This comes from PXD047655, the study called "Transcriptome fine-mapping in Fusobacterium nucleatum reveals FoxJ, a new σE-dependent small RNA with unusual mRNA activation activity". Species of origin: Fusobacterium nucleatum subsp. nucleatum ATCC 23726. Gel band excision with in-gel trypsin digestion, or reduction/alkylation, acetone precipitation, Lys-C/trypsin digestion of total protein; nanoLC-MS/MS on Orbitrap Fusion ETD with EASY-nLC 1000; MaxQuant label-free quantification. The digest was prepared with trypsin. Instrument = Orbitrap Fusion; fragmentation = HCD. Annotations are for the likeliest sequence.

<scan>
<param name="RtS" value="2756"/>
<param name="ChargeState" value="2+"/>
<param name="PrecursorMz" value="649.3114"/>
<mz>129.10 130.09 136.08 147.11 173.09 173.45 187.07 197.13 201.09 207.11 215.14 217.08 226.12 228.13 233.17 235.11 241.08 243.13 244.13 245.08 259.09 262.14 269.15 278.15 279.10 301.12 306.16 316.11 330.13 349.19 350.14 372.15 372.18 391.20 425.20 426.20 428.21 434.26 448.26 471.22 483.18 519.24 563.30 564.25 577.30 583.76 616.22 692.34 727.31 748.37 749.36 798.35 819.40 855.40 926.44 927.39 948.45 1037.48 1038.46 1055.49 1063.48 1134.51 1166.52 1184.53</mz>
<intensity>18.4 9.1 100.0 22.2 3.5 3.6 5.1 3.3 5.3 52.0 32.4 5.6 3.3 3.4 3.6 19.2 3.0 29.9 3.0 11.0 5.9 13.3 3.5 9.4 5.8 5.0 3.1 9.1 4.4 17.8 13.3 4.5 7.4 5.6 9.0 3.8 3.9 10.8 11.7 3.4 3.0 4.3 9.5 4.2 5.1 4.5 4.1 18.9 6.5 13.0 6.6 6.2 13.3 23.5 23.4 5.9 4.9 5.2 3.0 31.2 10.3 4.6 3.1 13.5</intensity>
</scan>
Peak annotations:
y1-H2O+ 129.10
y1-NH3+ 130.09
immonium Y 136.08
y1+ 147.11
int(EA-CO) 173.09
int(EA) 201.09
int(AY-CO) 207.11
a2+ 215.14
int(AY) 235.11
int(EE-H2O) 241.08
b2+ 243.13
int(EE) 259.09
int(EEA) 330.13
b3+ 372.18
b4-H2O+ 425.20
y6++ 428.21
y3+ 434.26
y8-H2O++ 519.24
y4+ 563.30
y9-H2O++ 583.76
y5+ 692.34
y6+ 855.40
y7+ 926.44
y8-H2O+ 1037.48
y8-NH3+ 1038.46
y8+ 1055.49
y9-H2O+ 1166.52
y9+ 1184.53
Sequences that fit:
* IEEAYEEMRK (0.99)
PTMs: none; Formula: C55H88N14O20S; Precursor error: +4.8 ppm; Bonds covered: 8 of 9; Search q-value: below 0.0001; Neutral mass: 1296.608 Da